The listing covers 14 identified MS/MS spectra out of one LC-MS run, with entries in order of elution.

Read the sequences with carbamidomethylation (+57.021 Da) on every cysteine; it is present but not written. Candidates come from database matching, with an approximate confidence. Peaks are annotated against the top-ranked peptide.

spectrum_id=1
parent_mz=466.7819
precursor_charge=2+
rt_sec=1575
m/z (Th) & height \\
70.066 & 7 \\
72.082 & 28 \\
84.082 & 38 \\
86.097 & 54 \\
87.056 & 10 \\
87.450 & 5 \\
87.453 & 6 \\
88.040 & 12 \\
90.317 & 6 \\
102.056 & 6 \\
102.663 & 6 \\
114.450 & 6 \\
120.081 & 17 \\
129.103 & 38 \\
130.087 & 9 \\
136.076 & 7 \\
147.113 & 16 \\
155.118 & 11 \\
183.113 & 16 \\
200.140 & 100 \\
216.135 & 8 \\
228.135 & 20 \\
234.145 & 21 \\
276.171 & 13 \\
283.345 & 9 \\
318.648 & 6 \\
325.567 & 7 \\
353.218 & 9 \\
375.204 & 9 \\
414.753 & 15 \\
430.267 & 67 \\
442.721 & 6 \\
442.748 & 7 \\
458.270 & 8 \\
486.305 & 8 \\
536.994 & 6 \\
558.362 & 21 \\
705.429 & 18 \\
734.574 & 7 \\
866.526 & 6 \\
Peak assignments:
ion	m/z
y1	147.113
y2	234.145
y4	430.267
y5	558.362
y6	705.429
y6 2+	353.218
b2	228.135
b3	375.204
y1-H2O	129.103
y1-NH3	130.087
y2-H2O	216.135
a1	87.056
a2	200.140
p-NH3 2+	458.270
int(FK)	276.171
int(LFKP)	486.305
immonium P	70.066
immonium V	72.082
immonium K-NH3	84.082
immonium L/I	86.097
immonium F	120.081
Proposed peptide: NLFKPVSK (near certain, 99%)
Mods: none; Protein's organism: Dicentrarchus labrax; Measured neutral mass: 931.549 Da

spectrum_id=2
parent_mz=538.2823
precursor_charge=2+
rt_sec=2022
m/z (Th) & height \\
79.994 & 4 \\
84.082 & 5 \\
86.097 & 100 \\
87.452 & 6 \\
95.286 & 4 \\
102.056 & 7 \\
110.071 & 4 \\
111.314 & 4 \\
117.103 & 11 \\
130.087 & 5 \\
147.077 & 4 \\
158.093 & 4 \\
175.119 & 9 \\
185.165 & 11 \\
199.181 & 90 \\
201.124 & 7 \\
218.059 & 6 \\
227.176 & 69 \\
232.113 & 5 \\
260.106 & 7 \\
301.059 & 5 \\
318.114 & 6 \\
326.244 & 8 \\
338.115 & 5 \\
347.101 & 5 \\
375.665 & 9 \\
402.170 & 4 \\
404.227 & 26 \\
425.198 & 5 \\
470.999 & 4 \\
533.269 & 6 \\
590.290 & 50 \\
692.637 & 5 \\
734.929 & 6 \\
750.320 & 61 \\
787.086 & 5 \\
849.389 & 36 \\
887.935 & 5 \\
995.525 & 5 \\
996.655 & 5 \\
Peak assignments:
ion	m/z
y1	175.119
y4	404.227
y5	533.269
y6	590.290
y7	750.320
y7 2+	375.665
y8	849.389
y8 2+	425.198
b2	227.176
b3	326.244
y1-NH3	158.093
a2	199.181
int(CG)	218.059
int(VC-CO)	232.113
int(VC)	260.106
int(CGE)	347.101
immonium L/I	86.097
immonium E	102.056
Proposed peptide: LLVCGEGATR (near certain, 99%)
Mods: only the fixed ones; Protein's organism: Dicentrarchus labrax; Measured neutral mass: 1074.550 Da

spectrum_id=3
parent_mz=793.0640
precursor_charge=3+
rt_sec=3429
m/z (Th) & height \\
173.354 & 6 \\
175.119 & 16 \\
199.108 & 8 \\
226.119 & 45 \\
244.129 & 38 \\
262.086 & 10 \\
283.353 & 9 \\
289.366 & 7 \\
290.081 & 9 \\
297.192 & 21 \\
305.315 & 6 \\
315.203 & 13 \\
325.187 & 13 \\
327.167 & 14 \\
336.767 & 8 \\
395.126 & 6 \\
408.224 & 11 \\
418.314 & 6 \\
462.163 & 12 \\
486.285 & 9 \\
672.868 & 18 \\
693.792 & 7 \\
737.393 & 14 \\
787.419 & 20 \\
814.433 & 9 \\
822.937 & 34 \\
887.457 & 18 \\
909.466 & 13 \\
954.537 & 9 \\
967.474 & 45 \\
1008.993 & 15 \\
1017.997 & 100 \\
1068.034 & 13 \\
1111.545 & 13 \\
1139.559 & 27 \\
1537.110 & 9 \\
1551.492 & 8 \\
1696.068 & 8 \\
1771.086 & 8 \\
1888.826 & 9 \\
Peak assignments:
ion	m/z
y1	175.119
y8 2+	486.285
y12 2+	672.868
y14 2+	787.419
y15 2+	822.937
y16 2+	887.457
y17 2+	967.474
y18 2+	1017.997
y21 2+	1139.559
b3	244.129
y8-NH3	954.537
y18-H2O 2+	1008.993
b3-H2O	226.119
b4-H2O	325.187
int(TP)	199.108
int(TC)	262.086
int(CE)	290.081
int(QTP)	327.167
int(TCEA)	462.163
Proposed peptide: VGSVTCEATQGSQTPLSETLRR (very likely, 90%)
Mods: only the fixed ones; Measured neutral mass: 2376.170 Da

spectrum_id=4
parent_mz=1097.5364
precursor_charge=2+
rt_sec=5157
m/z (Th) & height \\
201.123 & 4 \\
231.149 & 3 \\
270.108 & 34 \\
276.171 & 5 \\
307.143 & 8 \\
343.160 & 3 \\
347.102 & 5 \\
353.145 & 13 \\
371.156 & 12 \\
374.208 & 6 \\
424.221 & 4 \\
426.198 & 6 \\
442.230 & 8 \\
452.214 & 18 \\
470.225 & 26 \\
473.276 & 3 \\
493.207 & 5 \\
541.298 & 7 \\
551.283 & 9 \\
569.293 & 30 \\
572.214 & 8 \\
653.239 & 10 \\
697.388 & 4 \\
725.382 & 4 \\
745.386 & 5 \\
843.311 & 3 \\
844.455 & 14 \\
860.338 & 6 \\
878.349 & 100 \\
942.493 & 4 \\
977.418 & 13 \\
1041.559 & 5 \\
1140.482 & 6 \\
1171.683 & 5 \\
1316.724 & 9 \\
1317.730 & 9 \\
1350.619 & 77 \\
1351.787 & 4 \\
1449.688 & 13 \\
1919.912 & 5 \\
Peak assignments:
ion	m/z
y2	307.143
y4	493.207
y5	653.239
y7	878.349
y8	977.418
y9	1140.482
y11	1350.619
y12	1449.688
b2	276.171
b7	745.386
b8	844.455
b12	1316.724
y7-H2O	860.338
int(TV)	201.123
int(PGD)	270.108
int(CGE)	347.102
int(PGDT)	371.156
int(PLY)	374.208
int(PGDTV)	470.225
int(VPLY)	473.276
int(PGDTVV)	569.293
int(PQCGE)	572.214
b12 isotope	1317.730
Proposed peptide: FKPGDTVVPLYVPQCGECK (near certain, 99%)
Mods: only the fixed ones; Measured neutral mass: 2193.058 Da

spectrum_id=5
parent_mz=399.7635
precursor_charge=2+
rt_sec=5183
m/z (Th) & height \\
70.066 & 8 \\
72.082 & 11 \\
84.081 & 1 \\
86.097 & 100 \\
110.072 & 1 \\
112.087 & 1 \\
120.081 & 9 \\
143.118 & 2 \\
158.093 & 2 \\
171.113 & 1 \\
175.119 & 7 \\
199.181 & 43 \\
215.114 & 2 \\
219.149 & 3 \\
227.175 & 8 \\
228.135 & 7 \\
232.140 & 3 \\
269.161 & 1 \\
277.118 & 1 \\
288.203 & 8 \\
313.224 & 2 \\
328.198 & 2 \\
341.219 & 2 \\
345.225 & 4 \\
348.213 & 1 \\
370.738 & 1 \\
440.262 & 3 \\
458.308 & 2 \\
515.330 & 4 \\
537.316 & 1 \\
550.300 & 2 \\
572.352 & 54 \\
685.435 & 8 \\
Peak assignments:
ion	m/z
y1	175.119
y2	232.140
y3	345.225
y4	458.308
y5	515.330
y6	572.352
y7	685.435
b2	227.175
b4	341.219
y1-NH3	158.093
y2-NH3	215.114
y3-NH3	328.198
a2	199.181
a4	313.224
int(LG-CO)	143.118
int(LG)	171.113
int(LGG)	228.135
immonium L/I	86.097
immonium R-NH3	112.087
Proposed peptide: LLGGLLGR (near certain, 98%)
Mods: none; Measured neutral mass: 797.512 Da

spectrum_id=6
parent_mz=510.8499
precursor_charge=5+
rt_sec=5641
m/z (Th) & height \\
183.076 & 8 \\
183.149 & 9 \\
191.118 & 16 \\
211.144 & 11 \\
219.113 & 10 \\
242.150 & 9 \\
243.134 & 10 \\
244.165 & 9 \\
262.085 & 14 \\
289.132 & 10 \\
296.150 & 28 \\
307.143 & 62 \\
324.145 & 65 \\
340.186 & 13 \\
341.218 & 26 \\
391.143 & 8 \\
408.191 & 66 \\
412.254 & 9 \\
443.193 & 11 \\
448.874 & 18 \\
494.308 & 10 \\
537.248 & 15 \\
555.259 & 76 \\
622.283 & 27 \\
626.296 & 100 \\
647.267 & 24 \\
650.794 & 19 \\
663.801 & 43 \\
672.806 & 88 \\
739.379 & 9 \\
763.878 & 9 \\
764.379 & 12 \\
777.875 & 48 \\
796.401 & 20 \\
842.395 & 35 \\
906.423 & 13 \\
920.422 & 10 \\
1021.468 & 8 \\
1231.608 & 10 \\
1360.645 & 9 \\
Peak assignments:
ion	m/z
y2	307.143
y3	408.191
y4	555.259
y5	626.296
y6	739.379
y7	796.401
b2	324.145
b5	647.267
b10 2+	622.283
b11 2+	672.806
b11 3+	448.874
b13 2+	777.875
b14 2+	842.395
b16 2+	906.423
y2-H2O	289.132
y4-H2O	537.248
b3-H2O	443.193
b11-H2O 2+	663.801
a2	296.150
int(PL-CO)	183.149
int(AF-CO)	191.118
int(PL)	211.144
int(AF)	219.113
int(AGL)	242.150
int(LE)	243.134
int(TC)	262.085
int(PLE)	340.186
Proposed peptide: HWHADLRPDDTPLEAGLAFTCK (near certain, 99%)
Mods: only the fixed ones; Protein's organism: Dicentrarchus labrax; Measured neutral mass: 2549.213 Da

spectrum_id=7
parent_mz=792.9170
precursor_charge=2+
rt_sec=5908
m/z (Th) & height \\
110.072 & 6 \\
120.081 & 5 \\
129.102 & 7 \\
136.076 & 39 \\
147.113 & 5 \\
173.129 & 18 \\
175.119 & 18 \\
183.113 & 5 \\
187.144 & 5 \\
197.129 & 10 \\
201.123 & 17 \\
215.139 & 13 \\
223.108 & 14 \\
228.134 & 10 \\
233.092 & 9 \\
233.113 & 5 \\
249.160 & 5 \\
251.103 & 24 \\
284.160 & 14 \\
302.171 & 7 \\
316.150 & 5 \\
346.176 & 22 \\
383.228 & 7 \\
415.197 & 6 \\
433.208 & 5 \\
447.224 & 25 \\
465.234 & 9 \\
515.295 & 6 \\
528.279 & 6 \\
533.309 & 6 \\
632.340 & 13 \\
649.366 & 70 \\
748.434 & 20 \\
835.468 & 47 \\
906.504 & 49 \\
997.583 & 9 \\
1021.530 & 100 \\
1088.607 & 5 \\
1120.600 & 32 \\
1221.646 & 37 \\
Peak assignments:
ion	m/z
y1	175.119
y5	649.366
y6	748.434
y7	835.468
y8	906.504
y9	1021.530
y10	1120.600
y11	1221.646
b2	251.103
b4	465.234
y5-NH3	632.340
b2-H2O	233.092
b3-H2O	346.176
b4-H2O	447.224
a2	223.108
int(SI-CO)	173.129
int(SI-H2O)	183.113
int(IT-CO)	187.144
int(VP)	197.129
int(SI)	201.123
int(IT)	215.139
int(SVP)	284.160
int(SIT)	302.171
int(TVD)	316.150
immonium Y	136.076
Proposed peptide: YSITVDASVPYTIR (near certain, 99%)
Mods: none; Protein's organism: Dicentrarchus labrax; Measured neutral mass: 1583.819 Da

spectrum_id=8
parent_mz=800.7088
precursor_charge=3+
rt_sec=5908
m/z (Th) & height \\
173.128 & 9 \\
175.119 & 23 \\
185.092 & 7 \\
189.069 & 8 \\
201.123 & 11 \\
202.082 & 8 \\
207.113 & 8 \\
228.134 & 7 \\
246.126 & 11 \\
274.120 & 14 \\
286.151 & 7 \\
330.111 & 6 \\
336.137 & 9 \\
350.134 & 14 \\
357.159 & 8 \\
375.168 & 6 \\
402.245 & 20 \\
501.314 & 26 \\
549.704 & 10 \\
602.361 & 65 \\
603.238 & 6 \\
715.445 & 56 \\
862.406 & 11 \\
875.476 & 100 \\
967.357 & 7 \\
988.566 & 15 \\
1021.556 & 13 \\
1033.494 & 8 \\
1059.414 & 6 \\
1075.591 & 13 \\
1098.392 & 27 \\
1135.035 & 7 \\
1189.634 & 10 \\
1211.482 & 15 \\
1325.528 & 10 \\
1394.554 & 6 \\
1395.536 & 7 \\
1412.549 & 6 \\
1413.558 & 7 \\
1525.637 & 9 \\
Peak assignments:
ion	m/z
y1	175.119
y3	402.245
y4	501.314
y5	602.361
y6	715.445
y7	875.476
y8	988.566
y9	1075.591
y10	1189.634
y19 2+	1135.035
b2	189.069
b3	336.137
b9	1098.392
b9 2+	549.704
b10	1211.482
b11	1325.528
b12	1412.549
b13	1525.637
y2-NH3	286.151
b12-H2O	1394.554
b12-NH3	1395.536
int(SL-CO)	173.128
int(SL)	201.123
int(NS)	202.082
int(IN)	228.134
int(LC-CO)	246.126
int(LC)	274.120
int(CLT-H2O)	357.159
int(CLT)	375.168
b12 isotope	1413.558
Proposed peptide: MGFCSDREDINSLCLTVVQR (near certain, 99%)
Mods: only the fixed ones; Protein's organism: Dicentrarchus labrax; Measured neutral mass: 2399.105 Da

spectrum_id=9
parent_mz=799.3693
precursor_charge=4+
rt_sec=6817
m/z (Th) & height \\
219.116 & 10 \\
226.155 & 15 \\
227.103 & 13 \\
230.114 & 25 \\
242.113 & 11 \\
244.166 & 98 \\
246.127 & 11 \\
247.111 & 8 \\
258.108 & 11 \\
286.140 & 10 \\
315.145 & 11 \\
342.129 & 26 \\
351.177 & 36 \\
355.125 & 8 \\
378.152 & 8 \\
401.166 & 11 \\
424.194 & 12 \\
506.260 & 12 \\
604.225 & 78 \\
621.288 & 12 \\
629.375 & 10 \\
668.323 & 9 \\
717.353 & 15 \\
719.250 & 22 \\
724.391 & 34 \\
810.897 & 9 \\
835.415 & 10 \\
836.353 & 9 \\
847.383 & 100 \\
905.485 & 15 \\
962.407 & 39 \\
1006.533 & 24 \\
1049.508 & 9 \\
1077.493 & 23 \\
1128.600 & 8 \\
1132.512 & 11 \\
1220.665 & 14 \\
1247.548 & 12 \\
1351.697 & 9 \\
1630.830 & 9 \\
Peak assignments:
ion	m/z
y2	244.166
y4	506.260
y5	621.288
y7	847.383
y7 2+	424.194
y8	962.407
y10	1132.512
y11	1247.548
b3	351.177
b8	836.353
b10	1077.493
b13 2+	717.353
y2-H2O	226.155
int(PE)	227.103
int(QE-CO)	230.114
int(PGS)	242.113
int(QE)	258.108
int(DGL)	286.140
int(WQ)	315.145
int(DPE)	342.129
int(DGLD)	401.166
int(PEDFD)	604.225
Proposed peptide: VNHPGSEDQLKEVWQEADGLDPEDFDPK (very likely, 90%)
Mods: none; Measured neutral mass: 3193.448 Da

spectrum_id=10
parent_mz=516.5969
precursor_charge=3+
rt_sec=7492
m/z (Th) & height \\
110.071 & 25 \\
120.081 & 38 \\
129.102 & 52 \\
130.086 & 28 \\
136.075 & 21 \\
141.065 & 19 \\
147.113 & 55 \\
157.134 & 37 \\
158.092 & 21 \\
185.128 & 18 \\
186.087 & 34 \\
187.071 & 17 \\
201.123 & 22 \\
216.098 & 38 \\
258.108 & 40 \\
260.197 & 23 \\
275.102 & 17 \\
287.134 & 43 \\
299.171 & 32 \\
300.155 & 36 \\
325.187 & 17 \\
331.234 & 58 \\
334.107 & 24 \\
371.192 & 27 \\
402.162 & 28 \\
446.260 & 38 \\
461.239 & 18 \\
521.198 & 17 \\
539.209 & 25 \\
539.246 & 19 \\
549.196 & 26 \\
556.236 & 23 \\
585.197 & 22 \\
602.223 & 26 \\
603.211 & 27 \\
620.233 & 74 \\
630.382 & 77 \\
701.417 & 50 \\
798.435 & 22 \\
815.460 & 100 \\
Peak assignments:
ion	m/z
y1	147.113
y2	260.197
y3	331.234
y4	446.260
y6	630.382
y7	701.417
y8	815.460
b2	216.098
b3	287.134
b4	402.162
b5	549.196
b6	620.233
y1-H2O	129.102
y1-NH3	130.086
y8-NH3	798.435
b6-CH4SO	556.236
b6-H2O	602.223
b6-NH3	603.211
a5	521.198
int(AL-CO)	157.134
int(NA-CO)	158.092
int(AL)	185.128
int(NA)	186.087
int(AD)	187.071
int(ADA)	258.108
int(ALN)	299.171
int(LAD)	300.155
int(ADM(ox))	334.107
int(ALAD)	371.192
Proposed peptide: TNADM(ox)ALNALADALK (near certain, 99%)
Mods: oxidation on M5; Measured neutral mass: 1546.769 Da

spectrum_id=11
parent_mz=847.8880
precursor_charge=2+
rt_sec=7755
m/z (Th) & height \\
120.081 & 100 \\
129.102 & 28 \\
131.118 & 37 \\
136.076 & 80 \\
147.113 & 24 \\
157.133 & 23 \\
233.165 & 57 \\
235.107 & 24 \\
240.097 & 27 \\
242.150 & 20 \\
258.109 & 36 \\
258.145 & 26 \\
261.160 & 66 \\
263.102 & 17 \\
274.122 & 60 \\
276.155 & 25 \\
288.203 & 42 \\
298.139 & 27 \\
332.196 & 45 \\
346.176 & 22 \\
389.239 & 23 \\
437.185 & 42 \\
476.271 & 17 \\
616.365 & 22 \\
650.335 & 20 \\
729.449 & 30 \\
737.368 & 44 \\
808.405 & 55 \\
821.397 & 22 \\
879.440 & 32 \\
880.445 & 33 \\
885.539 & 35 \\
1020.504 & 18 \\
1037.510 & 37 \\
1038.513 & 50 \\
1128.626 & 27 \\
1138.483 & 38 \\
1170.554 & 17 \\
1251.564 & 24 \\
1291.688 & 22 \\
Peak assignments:
ion	m/z
y2	288.203
y6	821.397
y9	1138.483
y10	1251.564
b3-H2O	298.139
Proposed peptide: DSLQIDSDWTMDIR (very likely, 90%)
Mods: none; Protein's organism: Dicentrarchus labrax; Measured neutral mass: 1693.761 Da

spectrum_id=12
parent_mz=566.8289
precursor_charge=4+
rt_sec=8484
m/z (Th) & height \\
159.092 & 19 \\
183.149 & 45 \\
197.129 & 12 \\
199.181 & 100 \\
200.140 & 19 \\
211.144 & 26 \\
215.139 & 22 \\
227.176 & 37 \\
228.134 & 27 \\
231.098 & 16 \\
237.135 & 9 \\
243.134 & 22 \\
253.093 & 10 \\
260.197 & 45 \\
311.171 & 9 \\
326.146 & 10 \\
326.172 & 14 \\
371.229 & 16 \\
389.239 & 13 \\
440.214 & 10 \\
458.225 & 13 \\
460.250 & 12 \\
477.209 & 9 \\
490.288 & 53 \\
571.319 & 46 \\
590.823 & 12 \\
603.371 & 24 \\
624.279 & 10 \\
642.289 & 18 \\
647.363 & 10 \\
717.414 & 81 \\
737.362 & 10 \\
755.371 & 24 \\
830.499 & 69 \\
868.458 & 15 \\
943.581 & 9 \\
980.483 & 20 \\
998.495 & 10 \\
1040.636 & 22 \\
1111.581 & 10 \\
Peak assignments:
ion	m/z
y2	260.197
y3	389.239
y4	490.288
y5	603.371
y6	717.414
y7	830.499
y8	943.581
y9	1040.636
b2	227.176
b7	868.458
y3-H2O	371.229
y4-NH3 2+	237.135
a2	199.181
int(PI-CO)	183.149
int(IT-H2O)	197.129
int(IN-CO)	200.140
int(PI)	211.144
int(IT)	215.139
int(IN)	228.134
int(TE)	231.098
int(LE)	243.134
int(DH)	253.093
int(DPI)	326.172
int(NITE)	458.225
Proposed peptide: LLELDHFLKDPIINITELK (near certain, 99%)
Mods: none; Protein's organism: Dicentrarchus labrax; Measured neutral mass: 2263.286 Da

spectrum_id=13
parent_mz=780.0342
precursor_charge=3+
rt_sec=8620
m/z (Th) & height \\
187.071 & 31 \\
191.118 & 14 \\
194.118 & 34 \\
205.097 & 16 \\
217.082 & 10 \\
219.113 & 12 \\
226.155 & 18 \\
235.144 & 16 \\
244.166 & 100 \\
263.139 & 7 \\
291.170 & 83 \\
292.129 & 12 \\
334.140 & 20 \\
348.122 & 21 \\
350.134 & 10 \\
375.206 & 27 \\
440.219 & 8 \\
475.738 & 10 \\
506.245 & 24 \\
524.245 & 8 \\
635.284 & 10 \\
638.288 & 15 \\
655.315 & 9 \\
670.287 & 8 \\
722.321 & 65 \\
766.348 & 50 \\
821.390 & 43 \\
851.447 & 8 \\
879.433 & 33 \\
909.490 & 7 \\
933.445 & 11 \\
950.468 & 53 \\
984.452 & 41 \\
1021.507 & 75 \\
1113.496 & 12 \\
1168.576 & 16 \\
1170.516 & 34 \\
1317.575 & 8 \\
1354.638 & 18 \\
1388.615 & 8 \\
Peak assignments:
ion	m/z
y2	244.166
y3	375.206
y4	506.245
y5	635.284
y6	722.321
y7	821.390
y8	984.452
y9	1113.496
y10	1170.516
y11	1317.575
y12	1388.615
b2	187.071
b5	524.245
b6	638.288
b7	766.348
b8	879.433
b8 2+	440.219
b9	950.468
b9 2+	475.738
b10	1021.507
b11	1168.576
b13	1354.638
y2-H2O	226.155
b9-NH3	933.445
int(AF-CO)	191.118
int(FG)	205.097
int(SE)	217.082
int(AF)	219.113
int(YV-CO)	235.144
int(YV)	263.139
int(FGE)	334.140
int(SEM)	348.122
int(GEY)	350.134
Proposed peptide: DAVTHNQLAAFGEYVSEMMPK (near certain, 99%)
Mods: none; Measured neutral mass: 2337.081 Da

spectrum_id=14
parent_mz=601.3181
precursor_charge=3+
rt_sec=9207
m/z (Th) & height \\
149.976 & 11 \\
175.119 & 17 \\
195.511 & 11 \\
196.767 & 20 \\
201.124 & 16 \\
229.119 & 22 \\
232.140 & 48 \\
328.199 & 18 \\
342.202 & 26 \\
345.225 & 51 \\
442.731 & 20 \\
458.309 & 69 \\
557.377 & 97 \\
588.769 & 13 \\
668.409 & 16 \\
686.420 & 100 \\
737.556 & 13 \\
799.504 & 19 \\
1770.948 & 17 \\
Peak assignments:
ion	m/z
y1	175.119
y2	232.140
y3	345.225
y4	458.309
y5	557.377
y6	686.420
y7	799.504
b2	229.119
b3	342.202
y3-NH3	328.199
y6-H2O	668.409
a2	201.124
Proposed peptide: LDLMDAGTDALEVLLGR (near certain, 99%)
Mods: none; Measured neutral mass: 1800.932 Da

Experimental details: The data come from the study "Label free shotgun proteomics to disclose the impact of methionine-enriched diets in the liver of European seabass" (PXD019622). Species: Dicentrarchus labrax. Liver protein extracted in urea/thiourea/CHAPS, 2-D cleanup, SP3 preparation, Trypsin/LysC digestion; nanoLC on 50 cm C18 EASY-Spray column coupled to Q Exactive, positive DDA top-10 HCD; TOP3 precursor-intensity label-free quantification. The sample: material: liver; time: 85 days of feeding. Enzymatic digestion was performed using trypsin. Instrument = Q Exactive.